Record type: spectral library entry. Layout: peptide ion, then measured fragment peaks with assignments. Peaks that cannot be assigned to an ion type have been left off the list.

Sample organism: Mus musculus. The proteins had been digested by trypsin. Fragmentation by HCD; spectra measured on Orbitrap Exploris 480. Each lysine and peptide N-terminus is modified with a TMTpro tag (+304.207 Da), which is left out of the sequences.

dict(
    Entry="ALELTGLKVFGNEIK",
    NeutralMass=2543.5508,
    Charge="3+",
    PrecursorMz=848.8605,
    peaks=[(305.2142,54,"tag ion"),(348.2561,20,"a1+"),(376.2514,70,"b1+"),(451.3203,100,"y1+"),(489.3361,39,"b2+"),(564.4053,45,"y2+"),(590.3858,13,"a3+"),(603.4166,9,"int GLK"),(618.3798,79,"b3+"),(693.4479,10,"y3+"),(703.4685,12,"a4+"),(717.9644,63,"b8++"),(731.4647,46,"b4+"),(767.4983,26,"b9++"),(771.9818,11,"y8++"),(807.4910,13,"y4+"),(832.5124,29,"b5+"),(841.0342,8,"b10++"),(857.0317,5,"y10++"),(864.5136,44,"y5+"),(871.5229,9,"b6-H2O+"),(889.5341,26,"b6+"),(907.5579,8,"y11++"),(926.5662,12,"b12++"),(964.0988,10,"y12++"),(974.6227,11,"a7+"),(991.0865,20,"b13++"),(1002.6178,28,"b7+"),(1011.5818,49,"y6+"),(1047.6259,9,"b14++"),(1092.6401,4,"y7-H2O+"),(1110.6504,26,"y7+"),(1434.9218,8,"b8+")]
)
Chance of being right: 99%

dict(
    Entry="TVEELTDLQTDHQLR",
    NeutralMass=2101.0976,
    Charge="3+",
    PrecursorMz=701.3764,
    peaks=[(101.0716,6,"Imm-Q"),(102.0556,16,"Imm-E"),(110.0719,20,"Imm-H"),(158.0927,3,"y1-NH3+"),(175.1195,15,"y1+"),(197.1292,2,"int LT-H2O"),(201.1239,6,"int VE-CO"),(215.1396,3,"int LT"),(217.0828,4,"int TD"),(229.1189,3,"int VE"),(241.0826,3,"int EE-H2O"),(242.1505,3,"int LQ"),(259.0931,5,"int EE"),(266.1253,7,"int HQ"),(277.1644,6,"y4++"),(288.2043,10,"y2+"),(305.2150,5,"tag ion"),(312.1559,2,"int LTD-H2O"),(330.1667,3,"int LTD"),(354.1413,2,"int TDH"),(399.2359,5,"y3-NH3+"),(406.2629,14,"b1+"),(416.2621,13,"y3+"),(440.2269,3,"y7-H2O++"),(440.7175,5,"y7-NH3++"),(477.3365,2,"a2+"),(482.2012,2,"int QTDH"),(487.3226,3,"b2-H2O+"),(505.3317,26,"b2+"),(505.7724,3,"y8++"),(536.2949,5,"y4-NH3+"),(553.3223,68,"y4+"),(606.3809,5,"a3+"),(634.3754,54,"b3+"),(651.3211,3,"y5-NH3+"),(668.3507,13,"y5+"),(735.4238,13,"a4+"),(763.4187,100,"b4+"),(769.3980,39,"y6+"),(848.5077,2,"a5+"),(876.5026,12,"b5+"),(879.4468,6,"y7-H2O+"),(880.4285,14,"y7-NH3+"),(897.4570,31,"y7+"),(993.5126,3,"y8-NH3+"),(1010.5410,19,"y8+"),(1092.5778,23,"b7+"),(1108.5443,2,"y9-NH3+"),(1125.5677,22,"y9+"),(1208.5994,2,"y10-H2O+"),(1226.6172,10,"y10+"),(1339.7002,5,"y11+")]
)
Chance of being right: 99%

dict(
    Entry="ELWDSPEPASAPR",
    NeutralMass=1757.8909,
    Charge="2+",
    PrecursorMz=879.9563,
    peaks=[(112.0874,4,"Imm-R-NH3"),(141.1026,3,"int PA-CO"),(158.0929,3,"y1-NH3+"),(169.0975,3,"int PA"),(175.1194,13,"y1+"),(227.1031,8,"int PE"),(238.1191,4,"int PAS-H2O"),(255.1457,20,"y2-NH3+"),(256.1299,5,"int PAS"),(272.1721,11,"y2+"),(305.2145,9,"tag ion"),(326.1829,3,"y3-NH3+"),(327.1667,6,"int PASA"),(343.2096,4,"y3+"),(406.2623,6,"a1+"),(430.2415,6,"y4+"),(434.2578,27,"b1+"),(519.3481,3,"a2+"),(547.3427,15,"b2+"),(581.3063,6,"y6-NH3+"),(598.3325,56,"y6+"),(705.4285,3,"a3+"),(733.4239,6,"b3+"),(824.4284,12,"y8+"),(848.4509,24,"b4+"),(893.4501,4,"y9-H2O+"),(911.4609,100,"y9+"),(917.4704,3,"b5-H2O+"),(935.4832,8,"b5+"),(1026.4880,11,"y10+"),(1133.5851,3,"a7+"),(1161.5778,9,"b7+"),(1212.5682,12,"y11+"),(1325.6515,17,"y12+")]
)
Chance of being right: 99%

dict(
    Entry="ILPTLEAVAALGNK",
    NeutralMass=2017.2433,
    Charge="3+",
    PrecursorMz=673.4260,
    peaks=[(102.0557,16,"Imm-E"),(143.1184,6,"int AV-CO"),(157.1340,4,"int AL-CO"),(171.1133,13,"int AV"),(173.0926,2,"int EA-CO"),(181.0977,7,"int PT-H2O"),(185.1292,3,"int AL"),(197.1292,3,"int TL-H2O"),(199.1083,3,"int PT"),(201.0876,6,"int EA"),(215.1397,3,"int TL"),(242.1505,7,"int AVA"),(243.1345,27,"int LE"),(294.1819,4,"int LPT-H2O"),(305.2146,17,"tag ion"),(312.1919,2,"int LPT"),(314.1717,6,"int LEA"),(390.3042,5,"a1+"),(413.2412,2,"int LEAV"),(418.2991,30,"b1+"),(441.2355,25,"int PTLE"),(451.3210,25,"y1+"),(512.2734,5,"int PTLEA"),(531.3849,100,"b2+"),(548.3390,4,"y2-NH3+"),(565.3650,27,"y2+"),(605.3599,8,"y3-NH3+"),(622.3871,92,"y3+"),(711.4759,66,"b4-H2O+"),(718.4437,3,"y4-NH3+"),(729.4864,99,"b4+"),(735.4717,23,"y4+"),(806.5091,13,"y5+"),(824.5601,6,"b5-H2O+"),(842.5710,35,"b5+"),(877.5458,7,"y6+"),(971.6137,20,"b6+"),(1042.6515,27,"b7+")]
)
Chance of being right: 99%